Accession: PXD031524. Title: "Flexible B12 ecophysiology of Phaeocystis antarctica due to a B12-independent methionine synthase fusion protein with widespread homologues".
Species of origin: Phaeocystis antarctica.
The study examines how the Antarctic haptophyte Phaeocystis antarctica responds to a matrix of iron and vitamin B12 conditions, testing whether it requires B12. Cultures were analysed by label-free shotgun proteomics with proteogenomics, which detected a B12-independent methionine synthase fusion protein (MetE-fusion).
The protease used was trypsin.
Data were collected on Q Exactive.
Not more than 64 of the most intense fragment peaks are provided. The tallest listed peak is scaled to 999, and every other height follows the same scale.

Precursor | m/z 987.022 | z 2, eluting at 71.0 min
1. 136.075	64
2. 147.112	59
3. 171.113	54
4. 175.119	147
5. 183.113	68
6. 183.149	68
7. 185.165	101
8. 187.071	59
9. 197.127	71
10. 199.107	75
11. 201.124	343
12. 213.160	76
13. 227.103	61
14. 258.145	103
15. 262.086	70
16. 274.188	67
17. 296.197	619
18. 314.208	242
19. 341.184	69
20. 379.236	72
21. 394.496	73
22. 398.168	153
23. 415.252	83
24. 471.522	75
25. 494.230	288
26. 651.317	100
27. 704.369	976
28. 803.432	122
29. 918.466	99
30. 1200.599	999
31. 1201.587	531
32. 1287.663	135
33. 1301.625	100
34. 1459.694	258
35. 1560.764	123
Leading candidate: LSLVTGTTPGQDVPLSMEK - 0.99
Mods: none
Molecular formula: C85H145N21O30S
Monoisotopic mass: 1972.0187 Da
Share of listed intensity explained: 76%
Bond coverage: 11 of 18
Protein: valine--tRNA ligase (PANT1444_LOCUS8774, A0A7S0HG63)
Location: 679-697
Precursor neutral mass: 1972.029 Da
Order not shown by the fragments: L1-S2, G6-T7, P9-Q11, P14-L15, S16-E18
Assigned peaks:
147.112,y1+
171.113,internal TP-CO
183.113,b2-H2O+
185.165,internal LV-CO
197.127,internal VP
199.107,internal TP
201.124,b2+
213.160,internal LV
258.145,y2-H2O+
296.197,b3-H2O+
314.208,b3+
398.168,internal PGQD
494.230,y4+
651.317,y12++
704.369,y6+
803.432,y7+
918.466,y8+
1200.599,y11+
1301.625,y12+
1459.694,y14+
1560.764,y15+